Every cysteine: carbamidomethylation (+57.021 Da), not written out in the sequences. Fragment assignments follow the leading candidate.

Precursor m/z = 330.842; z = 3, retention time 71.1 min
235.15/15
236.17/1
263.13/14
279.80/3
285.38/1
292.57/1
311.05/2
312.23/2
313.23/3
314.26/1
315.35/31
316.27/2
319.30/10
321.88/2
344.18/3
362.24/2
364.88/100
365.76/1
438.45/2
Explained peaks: 279.80 y4++; 315.35 y5++ +A; 364.88 y6++ +V; 263.13 b2 +DF; 344.18 b3-H2O; 235.15 a2
Match: DFVAHVFR - very strong, 99%
Formula: C47H67N13O11 | Calculated monoisotopic mass: 989.5083 Da | Share of listed intensity explained: 85% | Cleavages seen: 3 of 7 | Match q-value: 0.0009 | Order not fixed by the main ion series: D1-F2, H5-R8

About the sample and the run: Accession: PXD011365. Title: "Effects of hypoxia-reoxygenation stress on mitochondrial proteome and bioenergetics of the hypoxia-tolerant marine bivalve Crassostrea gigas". This sample is of Magallana gigas origin. The sample: material: gill mitochondria; extract: phosphoprotein-enriched mitochondrial proteins. The digestion used trypsin. Fragmented by CID. Expect fragment mass errors of up to 0.5 m/z.